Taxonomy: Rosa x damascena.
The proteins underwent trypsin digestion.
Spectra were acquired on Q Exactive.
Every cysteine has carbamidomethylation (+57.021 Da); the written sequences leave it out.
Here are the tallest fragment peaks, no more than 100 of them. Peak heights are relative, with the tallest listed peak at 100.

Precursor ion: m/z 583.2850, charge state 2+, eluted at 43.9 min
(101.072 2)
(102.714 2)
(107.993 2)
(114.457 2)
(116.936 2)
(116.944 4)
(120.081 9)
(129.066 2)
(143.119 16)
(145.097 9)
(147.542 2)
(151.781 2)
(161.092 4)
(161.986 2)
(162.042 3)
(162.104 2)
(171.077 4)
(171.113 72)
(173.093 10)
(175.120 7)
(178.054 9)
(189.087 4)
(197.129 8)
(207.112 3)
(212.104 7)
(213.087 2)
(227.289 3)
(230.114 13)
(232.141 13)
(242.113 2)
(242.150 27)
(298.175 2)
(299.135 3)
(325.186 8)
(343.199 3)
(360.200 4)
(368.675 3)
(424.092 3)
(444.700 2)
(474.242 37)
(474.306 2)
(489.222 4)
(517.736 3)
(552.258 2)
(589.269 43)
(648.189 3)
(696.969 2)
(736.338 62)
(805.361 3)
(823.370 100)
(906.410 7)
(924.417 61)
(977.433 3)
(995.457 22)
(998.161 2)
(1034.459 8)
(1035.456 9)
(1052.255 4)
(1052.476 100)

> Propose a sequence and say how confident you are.
IGATSFDNQGR (99%)

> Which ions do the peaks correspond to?
imm Q 101.07
imm F 120.08
int. GA 129.07
a_2 143.12
int. AT-CO 145.10
int. TS-CO 161.09
int. TS-H2O 171.08
b_2 171.11
int. AT 173.09
y_1 175.12
int. TS 189.09
int. GAT-H2O 212.10
int. GAT 230.11
y_2 232.14
b_3 242.15
b_4-H2O 325.19
b_4 343.20
y_3 360.20
y_6^2+ 368.68
y_4 474.24
y_9-H2O^2+ 489.22
y_10-H2O^2+ 517.74
y_5 589.27
y_6 736.34
y_7-H2O 805.36
y_7 823.37
y_8-H2O 906.41
y_8 924.42
y_9 995.46
y_10-H2O 1034.46
y_10-NH3 1035.46
y_10 1052.48